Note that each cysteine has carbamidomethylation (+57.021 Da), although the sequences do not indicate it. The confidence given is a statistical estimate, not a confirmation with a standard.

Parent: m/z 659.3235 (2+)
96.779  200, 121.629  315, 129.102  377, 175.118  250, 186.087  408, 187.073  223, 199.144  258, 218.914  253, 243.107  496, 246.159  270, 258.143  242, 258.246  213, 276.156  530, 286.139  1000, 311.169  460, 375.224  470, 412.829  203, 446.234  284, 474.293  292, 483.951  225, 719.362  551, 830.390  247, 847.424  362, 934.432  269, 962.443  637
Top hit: ANGLDQTATAEAR - 99%
Theoretical neutral mass: 1316.6321 Da; Mass error: +0.3 ppm; Intensity explained: 50%; Organism: Aspergillus brasiliensis; Precursor neutral mass: 1316.632 Da
Assigned peaks: 175.118 [y1+], 186.087 [b2+], 243.107 [b3+], 246.159 [y2+], 286.139 [internal GLD], 446.234 [y4+], 719.362 [y7+], 830.390 [y8-NH3+], 847.424 [y8+], 962.443 [y9+]

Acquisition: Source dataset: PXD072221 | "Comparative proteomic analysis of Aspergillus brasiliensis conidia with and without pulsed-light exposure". Taxon: Aspergillus brasiliensis CBS 101740. The sample: strain: CBS 101740; material: conidia; treatment: untreated control; dose: 0 J/cm2. Cleaved with trypsin. MS used: Q Exactive HF.